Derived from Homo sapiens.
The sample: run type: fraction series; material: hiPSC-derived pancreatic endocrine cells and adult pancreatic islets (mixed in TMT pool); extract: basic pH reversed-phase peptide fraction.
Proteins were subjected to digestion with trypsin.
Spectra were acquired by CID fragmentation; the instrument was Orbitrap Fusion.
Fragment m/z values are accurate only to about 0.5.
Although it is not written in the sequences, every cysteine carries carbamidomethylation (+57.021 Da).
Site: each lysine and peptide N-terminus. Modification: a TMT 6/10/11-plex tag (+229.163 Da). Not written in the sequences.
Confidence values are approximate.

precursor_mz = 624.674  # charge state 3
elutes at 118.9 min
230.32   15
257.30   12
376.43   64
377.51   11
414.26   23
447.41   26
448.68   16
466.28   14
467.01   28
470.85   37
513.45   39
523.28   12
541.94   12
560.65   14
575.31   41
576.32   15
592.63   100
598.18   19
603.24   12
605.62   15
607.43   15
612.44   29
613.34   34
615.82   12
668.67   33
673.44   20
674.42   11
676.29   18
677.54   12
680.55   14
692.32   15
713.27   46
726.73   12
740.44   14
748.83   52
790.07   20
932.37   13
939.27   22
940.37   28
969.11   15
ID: FDLSYNLNYHK (confidence 99%)
Chemical formula: C82[13C]8H132N18[15N]2O23; Monoisotopic mass: 1870.9983 Da; Intensity explained: 25%; Backbone bonds with an ion: 5 of 10; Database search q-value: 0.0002; Protein match: Mitofusin-1 (MFN1, Q8IWA4); Taxon: Homo sapiens; Stretches of unproven order: F1-S4, Y5-L7
Ion assignments: y1 (376.43) | b10++ or y10++ (748.83) | y2 (513.45) | y3 (676.29) | b4 (692.32) | b9++ (680.55) | b7++ (541.94) | y2++ (257.30) | y1 13C (377.51)